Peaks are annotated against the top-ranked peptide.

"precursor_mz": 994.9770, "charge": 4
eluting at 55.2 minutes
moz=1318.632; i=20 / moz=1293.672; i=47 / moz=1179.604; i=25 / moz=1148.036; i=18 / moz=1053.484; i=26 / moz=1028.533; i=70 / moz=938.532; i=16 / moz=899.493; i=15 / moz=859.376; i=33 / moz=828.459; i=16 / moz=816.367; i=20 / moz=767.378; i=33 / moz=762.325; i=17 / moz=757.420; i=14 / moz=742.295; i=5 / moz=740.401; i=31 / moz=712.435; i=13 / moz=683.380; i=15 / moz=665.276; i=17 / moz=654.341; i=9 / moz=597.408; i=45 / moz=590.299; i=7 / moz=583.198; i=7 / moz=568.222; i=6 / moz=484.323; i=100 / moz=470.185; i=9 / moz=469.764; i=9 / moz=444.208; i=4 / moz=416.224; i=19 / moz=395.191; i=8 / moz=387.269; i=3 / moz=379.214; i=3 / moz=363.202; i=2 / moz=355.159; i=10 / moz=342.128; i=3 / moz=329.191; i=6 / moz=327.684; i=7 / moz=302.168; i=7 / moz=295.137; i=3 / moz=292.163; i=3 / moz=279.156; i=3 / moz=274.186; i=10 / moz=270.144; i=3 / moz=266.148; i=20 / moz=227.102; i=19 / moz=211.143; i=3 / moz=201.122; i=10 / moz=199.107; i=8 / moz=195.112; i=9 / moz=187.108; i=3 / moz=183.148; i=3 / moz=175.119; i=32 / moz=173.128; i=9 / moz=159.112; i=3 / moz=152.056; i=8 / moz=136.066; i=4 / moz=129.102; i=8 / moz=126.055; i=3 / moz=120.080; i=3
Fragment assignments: 175.119 y1 | 274.186 y2 | 387.269 y3 | 484.323 y4 | 597.408 y5 | 712.435 y6 | 938.532 y8 | 469.764 y8^2 | 816.367 y14^2 | 757.420 b9 | 379.214 b9^2 | 828.459 b10 | 899.493 b11 | 1028.533 b12 | 1293.672 b15 | 1179.604 y11-98 | 590.299 y11-98^2 | 654.341 y12-98^2 | 767.378 y14-98^2 | 1148.036 y21-98^2 | 740.401 b9-17 | 183.148 internal LP-28 | 195.112 internal PP | 199.107 internal EP-28 | 211.143 internal LP | 227.102 internal EP | 266.148 internal PPA | 292.163 internal PPP | 342.128 internal EDP | 355.159 internal PEQ | 363.202 internal PPAP | 395.191 internal AEPP | 470.185 internal DPEQ | 568.222 internal PPEED | 665.276 internal PPPEED
Likeliest peptide: KTAATAAAAAAEPPAPPPPPPPEEDPEQDS[Phospho]GPEDLPLVR
Reliability: 90%
Other candidates: nothing close
Calculated mass: 3975.8779 Da
Error: +0.2 ppm
Intensity explained: 74%
Bonds covered: 13 of 38
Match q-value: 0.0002
From protein: Retinoblastoma-associated protein (RB1, P06400)
Protein positions: 8-46
Measured neutral mass: 3975.879 Da
Order not shown by the fragments: K1-A9, P13-A15, P16-D25, P26-G31, P32-E33

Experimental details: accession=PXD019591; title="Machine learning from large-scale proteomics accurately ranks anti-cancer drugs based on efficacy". The sample material stems from Homo sapiens. Recorded for this sample: material: cancer cell line. Digestion: trypsin. The peptides were measured on Q Exactive Plus.